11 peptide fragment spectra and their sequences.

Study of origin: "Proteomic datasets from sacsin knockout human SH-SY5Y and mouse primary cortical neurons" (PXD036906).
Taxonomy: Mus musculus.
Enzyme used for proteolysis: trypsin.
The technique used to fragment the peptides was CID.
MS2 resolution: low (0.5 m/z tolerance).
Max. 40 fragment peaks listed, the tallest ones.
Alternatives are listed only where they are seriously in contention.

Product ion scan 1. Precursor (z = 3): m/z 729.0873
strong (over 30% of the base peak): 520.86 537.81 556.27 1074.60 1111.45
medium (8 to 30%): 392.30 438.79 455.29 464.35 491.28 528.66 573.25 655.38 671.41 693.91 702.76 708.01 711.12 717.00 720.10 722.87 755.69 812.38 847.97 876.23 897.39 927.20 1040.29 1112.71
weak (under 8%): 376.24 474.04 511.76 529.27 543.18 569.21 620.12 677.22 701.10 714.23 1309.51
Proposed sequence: [TMT6plex]-ISLPETGLAPTPSSQTK[TMT6plex]
Chance of being right: 90%
Formula: C91[13C]8H167N21[15N]2O31
Calculated mass: 2184.2407 Da
Cleavages seen: 6 of 16
Protein: Protein piccolo (Pclo, Q9QYX7)
Neutral mass: 2184.240 Da
Explained peaks:
376.24 y1 +K[TMT6plex]
876.23 y6
438.79 y6^2
1074.60 y8 +PT
537.81 y8^2
573.25 y9^2 +A
543.18 b3 +[TMT6plex]-ISL
927.20 b7
1040.29 b8 +L
520.86 b8^2
1111.45 b9 +A
556.27 b9^2
1309.51 b11 +PT
655.38 b11^2
528.66 y8-H2O^2
511.76 b8-H2O^2
722.87 prec-H2O^3

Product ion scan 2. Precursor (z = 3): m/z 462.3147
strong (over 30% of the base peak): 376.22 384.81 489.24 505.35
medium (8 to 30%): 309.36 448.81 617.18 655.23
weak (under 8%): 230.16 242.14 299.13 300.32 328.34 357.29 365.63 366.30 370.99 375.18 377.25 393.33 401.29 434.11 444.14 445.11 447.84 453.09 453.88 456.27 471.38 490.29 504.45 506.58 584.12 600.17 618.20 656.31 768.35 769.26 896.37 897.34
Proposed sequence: [TMT6plex]-AGILAIQLK[TMT6plex]
Chance of being right: 99%
Formula: C59[13C]8H119N13[15N]2O15
Calculated mass: 1383.9219 Da
Cleavages seen: 5 of 8
Protein: Trafficking protein particle complex subunit 11 (Trappc11, B2RXC1)
Neutral mass: 1383.922 Da
Explained peaks:
376.22 y1 +K[TMT6plex]
489.24 y2 +L
617.18 y3 +Q
309.36 y3^2
365.63 y4^2 +I
584.12 b4
655.23 b5 +A
328.34 b5^2
768.35 b6 +I
384.81 b6^2
896.37 b7 +Q
448.81 b7^2
505.35 b8^2 +L
600.17 y3-NH3
453.09 b3-H2O
456.27 prec-H2O^3
377.25 y1+i
490.29 y2+i
618.20 y3+i
656.31 b5+i
769.26 b6+i
897.34 b7+i

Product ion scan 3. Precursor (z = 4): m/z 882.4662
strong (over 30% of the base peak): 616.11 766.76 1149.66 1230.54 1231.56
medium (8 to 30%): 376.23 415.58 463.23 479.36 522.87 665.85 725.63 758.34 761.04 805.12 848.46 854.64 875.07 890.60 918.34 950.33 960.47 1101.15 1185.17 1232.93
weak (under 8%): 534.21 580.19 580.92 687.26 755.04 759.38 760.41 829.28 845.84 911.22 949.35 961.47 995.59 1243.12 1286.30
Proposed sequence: [TMT6plex]-SALWAAQSDAPPLAVAPTASDAASVTGEQASK[TMT6plex]
Chance of being right: 90%
Formula: C148[13C]8H250N38[15N]2O52
Calculated mass: 3525.8357 Da
Cleavages seen: 16 of 31
Protein: Ankyrin-2 (Ank2, Q8C8R3)
Neutral mass: 3525.836 Da
Explained peaks:
376.23 y1 +K[TMT6plex]
463.23 y2 +S
534.21 y3 +A
848.46 y6 +GEQ
949.35 y7 +T
875.07 y16^2
960.47 y18^2 +VA
995.59 y19^2 +A
687.26 b4
758.34 b5 +A
829.28 b6 +A
479.36 b7^2 +Q
522.87 b8^2 +S
580.19 b9^2 +D
1230.54 b10 +A
805.12 b14^2
854.64 b15^2 +V
1231.56 b10+i

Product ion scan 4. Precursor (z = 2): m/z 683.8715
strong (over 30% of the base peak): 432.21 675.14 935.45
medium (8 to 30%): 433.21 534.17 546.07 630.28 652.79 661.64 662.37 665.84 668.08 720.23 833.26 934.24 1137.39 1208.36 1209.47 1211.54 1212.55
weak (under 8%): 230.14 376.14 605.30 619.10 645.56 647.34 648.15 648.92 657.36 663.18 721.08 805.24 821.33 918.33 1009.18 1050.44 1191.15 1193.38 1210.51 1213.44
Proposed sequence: [TMT6plex]-SDNTWTGK[TMT6plex]
Chance of being right: 99%
Formula: C54[13C]8H97N13[15N]2O19
Calculated mass: 1365.7294 Da
Cleavages seen: 7 of 7
Protein: CUB and sushi domain-containing protein 3 (Csmd3, Q80T79)
Neutral mass: 1365.728 Da
Explained peaks:
376.14 y1 +K[TMT6plex]
534.17 y3 +TG
720.23 y4 +W
821.33 y5 +T
935.45 y6 +N
1050.44 y7 +D
432.21 b2 +[TMT6plex]-SD
546.07 b3 +N
647.34 b4 +T
833.26 b5 +W
934.24 b6 +T
918.33 y6-NH3
630.28 b4-NH3
619.10 a4
805.24 a5
675.14 prec-H2O^2
648.15 b4+i
721.08 y4+i

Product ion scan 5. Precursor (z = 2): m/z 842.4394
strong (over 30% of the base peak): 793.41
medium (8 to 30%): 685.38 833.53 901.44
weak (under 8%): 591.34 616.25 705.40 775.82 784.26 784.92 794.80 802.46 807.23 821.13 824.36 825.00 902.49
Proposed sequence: [TMT6plex]-EGSLS[Phospho]PVNSQK[TMT6plex]
Chance of being right: 85%
Formula: C63[13C]8H121N16[15N]2O26P
Calculated mass: 1682.8646 Da
Cleavages seen: 1 of 10
Protein: E3 ubiquitin-protein ligase HECW1 (Hecw1, Q8K4P8)
Neutral mass: 1682.864 Da
Explained peaks:
901.44 y6
685.38 b5-H3PO4
793.41 prec-H3PO4^2
833.53 prec-H2O^2
902.49 y6+i

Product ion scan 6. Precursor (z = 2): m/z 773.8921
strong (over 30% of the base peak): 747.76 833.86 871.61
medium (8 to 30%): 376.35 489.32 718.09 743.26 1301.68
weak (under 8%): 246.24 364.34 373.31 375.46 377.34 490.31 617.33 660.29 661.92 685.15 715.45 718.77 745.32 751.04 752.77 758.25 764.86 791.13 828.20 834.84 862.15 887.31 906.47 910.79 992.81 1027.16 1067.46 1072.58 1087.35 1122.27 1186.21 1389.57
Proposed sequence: [TMT6plex]-SYFMESLVDAR
Chance of being right: 90%
Formula: C66[13C]4H108N15[15N]O21S
Calculated mass: 1545.7700 Da
Cleavages seen: 1 of 10
Protein: Liprin-alpha-3 (Ppfia3, P60469)
Neutral mass: 1545.770 Da
Explained peaks:
246.24 y2 +AR
1301.68 b9
764.86 prec-H2O^2

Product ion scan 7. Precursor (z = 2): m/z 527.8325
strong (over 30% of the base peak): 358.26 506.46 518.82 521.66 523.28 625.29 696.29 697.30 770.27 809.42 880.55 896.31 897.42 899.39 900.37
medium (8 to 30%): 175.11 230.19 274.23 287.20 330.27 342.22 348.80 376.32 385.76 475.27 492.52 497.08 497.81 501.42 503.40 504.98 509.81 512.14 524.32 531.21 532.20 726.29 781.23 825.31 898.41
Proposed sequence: [TMT6plex]-GAPGLALAR
Chance of being right: 99%
Formula: C44[13C]4H84N13[15N]O12
Calculated mass: 1053.6498 Da
Cleavages seen: 7 of 8
Protein: MAP/microtubule affinity-regulating kinase 4 (Mark4, Q8CIP4)
Neutral mass: 1053.650 Da
Explained peaks:
175.11 y1 +R
697.30 y7
287.20 b1 +[TMT6plex]-G
358.26 b2 +A
512.14 b4 +PG
625.29 b5 +L
696.29 b6 +A
809.42 b7 +L
880.55 b8 +A
342.22 y3-NH3
330.27 a2
518.82 prec-H2O^2

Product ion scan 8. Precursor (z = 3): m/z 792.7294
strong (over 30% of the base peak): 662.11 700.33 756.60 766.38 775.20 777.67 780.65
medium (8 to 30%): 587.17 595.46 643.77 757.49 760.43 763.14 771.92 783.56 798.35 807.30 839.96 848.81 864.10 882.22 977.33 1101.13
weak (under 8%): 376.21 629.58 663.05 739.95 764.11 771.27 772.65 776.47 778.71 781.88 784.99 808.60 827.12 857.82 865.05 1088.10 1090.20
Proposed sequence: [TMT6plex]-AEHMETNMLILTTPSSDTR
Chance of being right: 99%
Formula: C96[13C]4H167N26[15N]O35S2
Calculated mass: 2375.1664 Da
Cleavages seen: 9 of 18
Neutral mass: 2375.166 Da
Explained peaks:
662.11 y6
763.14 y7 +T
864.10 y8 +T
977.33 y9 +L
775.20 y14^2
839.96 y15^2 +E
827.12 b5
587.17 b8^2 +TNM
643.77 b9^2 +L
700.33 b10^2 +I
756.60 b11^2 +L
807.30 b12^2 +T
857.82 b13^2 +T
1101.13 b18^2
766.38 y14-H2O^2
798.35 b12-H2O^2
848.81 b13-H2O^2
663.05 y6+i
764.11 y7+i
865.05 y8+i

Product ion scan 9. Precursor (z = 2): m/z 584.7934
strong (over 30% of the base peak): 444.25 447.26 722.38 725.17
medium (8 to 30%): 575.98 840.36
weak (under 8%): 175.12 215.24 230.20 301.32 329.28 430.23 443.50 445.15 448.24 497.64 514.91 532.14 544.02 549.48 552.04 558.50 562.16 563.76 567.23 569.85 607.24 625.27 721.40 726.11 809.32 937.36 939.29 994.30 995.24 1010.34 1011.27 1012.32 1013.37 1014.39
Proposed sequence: [TMT6plex]-VDYDSQGR
Chance of being right: 99%
Formula: C46[13C]4H78N13[15N]O18
Calculated mass: 1167.5723 Da
Cleavages seen: 7 of 7
Protein: Teneurin-3 (Tenm3, Q9WTS6)
Neutral mass: 1167.572 Da
Explained peaks:
175.12 y1 +R
447.26 y4 +SQG
562.16 y5 +D
725.17 y6 +Y
840.36 y7 +D
329.28 b1 +[TMT6plex]-V
444.25 b2 +D
607.24 b3 +Y
722.38 b4 +D
809.32 b5 +S
937.36 b6 +Q
994.30 b7 +G
301.32 a1
575.98 prec-H2O^2
445.15 b2+i
448.24 y4+i
726.11 y6+i
995.24 b7+i

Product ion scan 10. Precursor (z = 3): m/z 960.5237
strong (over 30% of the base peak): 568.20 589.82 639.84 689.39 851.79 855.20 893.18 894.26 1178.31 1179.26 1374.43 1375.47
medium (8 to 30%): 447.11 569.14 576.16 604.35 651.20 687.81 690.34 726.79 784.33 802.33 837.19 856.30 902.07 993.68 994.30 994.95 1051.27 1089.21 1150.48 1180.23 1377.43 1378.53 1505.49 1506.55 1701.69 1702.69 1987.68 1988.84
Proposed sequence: [TMT6plex]-AVQGGAAAPVVGAVQPVPGMPPMPQAPR
Chance of being right: 90%
Formula: C125[13C]4H212N35[15N]O34S2
Calculated mass: 2878.5513 Da
Cleavages seen: 12 of 27
Protein: U1 small nuclear ribonucleoprotein A (Snrpa, Q62189)
Neutral mass: 2878.549 Da
Explained peaks:
568.20 y5
893.18 y8 +PPM
447.11 y8^2
1178.31 y11 +PGM
589.82 y11^2
1374.43 y13 +PV
687.81 y13^2
784.33 b7
855.20 b8 +A
1051.27 b10 +PV
1150.48 b11 +V
604.35 b12^2 +G
639.84 b13^2 +A
1377.43 b14 +V
689.39 b14^2
1505.49 b15 +Q
802.33 b16^2 +P
1701.69 b17 +V
851.79 b17^2
994.30 b20^2 +PGM
837.19 b8-H2O or y16^2
569.14 y5+i
856.30 b8+i
894.26 y8+i
1179.26 y11+i
1702.69 b17+i

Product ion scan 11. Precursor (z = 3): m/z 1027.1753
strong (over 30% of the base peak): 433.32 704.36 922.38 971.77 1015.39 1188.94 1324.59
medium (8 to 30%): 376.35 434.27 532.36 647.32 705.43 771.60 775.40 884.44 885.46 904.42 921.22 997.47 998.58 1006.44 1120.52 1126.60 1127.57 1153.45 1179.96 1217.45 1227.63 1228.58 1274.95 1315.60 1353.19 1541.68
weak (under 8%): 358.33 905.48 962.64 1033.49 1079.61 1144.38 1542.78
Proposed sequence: [TMT6plex]-QPANMILETGQESETTSEEAGDVGK[TMT6plex]
Chance of being right: 99%
Formula: C122[13C]8H213N31[15N]2O50S
Calculated mass: 3078.5069 Da
Cleavages seen: 14 of 24
Protein: Transport and Golgi organization protein 1 homolog (Mia3, Q8BI84)
Neutral mass: 3078.504 Da
Explained peaks:
376.35 y1 +K[TMT6plex]
433.32 y2 +G
532.36 y3 +V
647.32 y4 +D
704.36 y5 +G
775.40 y6 +A
904.42 y7 +E
1033.49 y8 +E
1120.52 y9 +S
884.44 b6
997.47 b7 +L
1126.60 b8 +E
1227.63 b9 +T
1541.68 b12 +GQE
771.60 b12^2
1153.45 b19^2
1188.94 b20^2 +A
1217.45 b21^2 +G
1274.95 b22^2 +D
1324.59 b23^2 +V
971.77 b16-H2O^2
1079.61 b18-H2O^2
1179.96 b20-H2O^2 or b20-NH3^2
1315.60 b23-H2O^2 or b23-NH3^2
434.27 y2+i
705.43 y5+i
885.46 b6+i
905.48 y7+i
998.58 b7+i
1127.57 b8+i
1228.58 b9+i
1542.78 b12+i